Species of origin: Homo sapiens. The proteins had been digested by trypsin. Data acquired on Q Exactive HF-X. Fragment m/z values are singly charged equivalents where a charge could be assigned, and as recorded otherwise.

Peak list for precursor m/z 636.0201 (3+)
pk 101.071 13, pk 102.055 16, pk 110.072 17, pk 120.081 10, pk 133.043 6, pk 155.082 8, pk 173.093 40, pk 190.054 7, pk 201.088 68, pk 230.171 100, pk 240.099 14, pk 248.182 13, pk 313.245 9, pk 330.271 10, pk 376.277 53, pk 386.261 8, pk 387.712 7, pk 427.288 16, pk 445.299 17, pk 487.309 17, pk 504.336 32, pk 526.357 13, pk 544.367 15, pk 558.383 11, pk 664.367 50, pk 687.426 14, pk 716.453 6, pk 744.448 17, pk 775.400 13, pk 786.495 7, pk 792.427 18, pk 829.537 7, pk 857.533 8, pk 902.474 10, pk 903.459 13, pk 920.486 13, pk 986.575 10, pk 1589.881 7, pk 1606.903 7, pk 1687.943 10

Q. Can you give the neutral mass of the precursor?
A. 1905.038 Da, obtained as 3 × (m/z − 1.00728).

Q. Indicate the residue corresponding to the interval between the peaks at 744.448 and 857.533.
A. The peaks are 113.085 apart, matching leucine or isoleucine (L/I) with residue mass 113.084.

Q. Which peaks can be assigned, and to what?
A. 101.07 -> imm. Q, 102.06 -> imm. E, 133.04 -> imm. C(cam), 173.09 -> a2, 201.09 -> b2, 230.17 -> cleaved tag, 376.28 -> y1, 427.29 -> internal SK(tmt)-H2O, 445.30 -> internal SK(tmt), 487.31 -> y2-NH3, 504.34 -> y2, 526.36 -> internal VSK(tmt)-H2O, 544.37 -> internal VSK(tmt), 558.38 -> internal SK(tmt)L, 664.37 -> y3, 687.43 -> internal SK(tmt)LE, 716.45 -> a5, 744.45 -> b5, 775.40 -> y4-NH3, 792.43 -> y4, 829.54 -> a6, 857.53 -> b6, 903.46 -> y5-NH3, 920.49 -> y5, 986.58 -> b7, 1589.88 -> y9-NH3, 1606.90 -> y9

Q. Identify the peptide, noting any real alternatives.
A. AEVSK(tmt)LEQQC(cam)QK(tmt) (99%)

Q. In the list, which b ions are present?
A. b2, b5, b6 and b7.